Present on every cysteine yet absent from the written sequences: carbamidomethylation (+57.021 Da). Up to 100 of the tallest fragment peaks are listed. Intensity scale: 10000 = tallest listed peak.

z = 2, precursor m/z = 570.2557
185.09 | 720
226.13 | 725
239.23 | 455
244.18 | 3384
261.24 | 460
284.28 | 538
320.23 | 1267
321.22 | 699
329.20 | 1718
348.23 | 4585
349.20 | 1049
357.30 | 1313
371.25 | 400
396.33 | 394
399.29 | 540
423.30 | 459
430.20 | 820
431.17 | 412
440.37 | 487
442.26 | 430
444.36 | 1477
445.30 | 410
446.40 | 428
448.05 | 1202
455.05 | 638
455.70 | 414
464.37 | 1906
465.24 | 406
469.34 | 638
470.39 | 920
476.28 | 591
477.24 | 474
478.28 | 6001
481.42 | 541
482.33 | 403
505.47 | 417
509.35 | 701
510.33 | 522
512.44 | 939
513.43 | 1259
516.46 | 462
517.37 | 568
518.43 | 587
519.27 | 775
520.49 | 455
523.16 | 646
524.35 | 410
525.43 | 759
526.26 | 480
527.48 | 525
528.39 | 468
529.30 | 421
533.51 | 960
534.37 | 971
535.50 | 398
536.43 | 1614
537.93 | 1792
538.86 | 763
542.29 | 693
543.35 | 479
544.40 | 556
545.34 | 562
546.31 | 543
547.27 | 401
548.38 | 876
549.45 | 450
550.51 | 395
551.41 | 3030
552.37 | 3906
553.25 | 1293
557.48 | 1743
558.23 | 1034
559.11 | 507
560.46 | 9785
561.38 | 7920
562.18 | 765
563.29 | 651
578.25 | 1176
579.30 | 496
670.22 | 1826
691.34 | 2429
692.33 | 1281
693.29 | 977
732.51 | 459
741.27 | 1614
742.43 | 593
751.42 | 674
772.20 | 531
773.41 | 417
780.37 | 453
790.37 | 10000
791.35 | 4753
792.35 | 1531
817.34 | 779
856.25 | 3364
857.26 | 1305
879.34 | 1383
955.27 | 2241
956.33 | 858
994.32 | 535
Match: LAVDAM[Oxidation]M[Oxidation]DNK
P(correct): 0.99
Other candidates: none in contention
Theoretical neutral mass: 1138.4998 Da
Mass error: -2.6 ppm
Cleavages seen: 6 of 9
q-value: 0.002
Measured neutral mass: 1138.497 Da
Order not shown by the fragments: L1-A2, M7-D8, N9-K10
Peak assignments: y8++ at 478.28, y7 at 856.25, y8 at 955.27, y5 at 670.22, y6 at 741.27, b8 at 879.34, y7 M+1 at 857.26, y8 M+1 at 956.33, b2 at 185.09, y4 at 523.16, y6 M+1 at 742.43, b4 at 399.29, b3 at 284.28, y2 at 261.24, a5 at 442.26

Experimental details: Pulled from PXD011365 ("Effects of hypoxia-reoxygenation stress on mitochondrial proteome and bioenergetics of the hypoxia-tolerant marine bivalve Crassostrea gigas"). Species of origin: Magallana gigas. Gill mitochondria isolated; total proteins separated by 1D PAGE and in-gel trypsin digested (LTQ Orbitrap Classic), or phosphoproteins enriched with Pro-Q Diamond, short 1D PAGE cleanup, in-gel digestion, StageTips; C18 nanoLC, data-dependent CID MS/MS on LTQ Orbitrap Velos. Experimental condition: material: gill mitochondria; extract: phosphoprotein-enriched mitochondrial proteins. The enzyme used for digestion was trypsin. Expect fragment mass errors of up to 0.5 m/z.